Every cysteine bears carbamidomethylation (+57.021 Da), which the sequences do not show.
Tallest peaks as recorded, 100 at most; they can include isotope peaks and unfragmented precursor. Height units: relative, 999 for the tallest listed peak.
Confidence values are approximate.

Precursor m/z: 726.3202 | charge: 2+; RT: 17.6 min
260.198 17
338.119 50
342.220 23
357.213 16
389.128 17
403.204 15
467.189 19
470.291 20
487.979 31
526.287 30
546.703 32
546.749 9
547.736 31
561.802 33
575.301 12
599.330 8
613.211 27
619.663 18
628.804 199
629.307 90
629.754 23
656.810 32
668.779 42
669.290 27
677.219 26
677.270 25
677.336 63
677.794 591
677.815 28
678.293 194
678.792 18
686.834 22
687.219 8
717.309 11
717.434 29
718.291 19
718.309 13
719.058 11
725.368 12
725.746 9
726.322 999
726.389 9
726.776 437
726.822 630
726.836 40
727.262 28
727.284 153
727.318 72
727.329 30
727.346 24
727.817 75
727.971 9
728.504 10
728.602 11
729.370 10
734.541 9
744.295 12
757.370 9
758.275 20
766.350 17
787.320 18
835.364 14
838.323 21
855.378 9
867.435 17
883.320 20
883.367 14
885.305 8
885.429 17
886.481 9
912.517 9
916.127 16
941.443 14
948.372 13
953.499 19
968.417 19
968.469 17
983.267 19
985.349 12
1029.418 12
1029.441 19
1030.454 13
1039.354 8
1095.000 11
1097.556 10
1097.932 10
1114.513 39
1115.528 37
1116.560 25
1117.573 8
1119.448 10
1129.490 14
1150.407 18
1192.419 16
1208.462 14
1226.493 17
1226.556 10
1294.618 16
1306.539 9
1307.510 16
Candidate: RT[+79.9663]PPNCAAEDIK, probability 90%
Formula: C56H95N18O23PS | Theoretical neutral mass: 1450.6276 Da | Error: -1.2 ppm | Intensity explained: 37% | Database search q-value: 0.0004 | Organism: Homo sapiens | Precursor neutral mass: 1450.626 Da | Stretches of unproven order: R1-T2, P3-A7, E9-D10, I11-K12
Peaks accounted for: 726.322 [precursor++] | 726.822 [precursor++ iso1] | 677.336 [precursor-H3PO4++] | 338.119 [b2+] | 1114.513 [y10+] | 547.736 [b10-H3PO4++] | 260.198 [y2+] | 357.213 [y3-H2O+] | 1192.419 [b10+] | 948.372 [b8+] | 575.301 [y5+] | 717.309 [precursor-H2O++]

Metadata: Sample species: Homo sapiens. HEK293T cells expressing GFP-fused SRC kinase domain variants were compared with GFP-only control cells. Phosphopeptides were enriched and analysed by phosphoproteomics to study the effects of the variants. Conditions of this sample: strain: HEK293T; material: cell lysate; extract: TiO2 phosphopeptide enrichment. The peptides result from digestion with trypsin.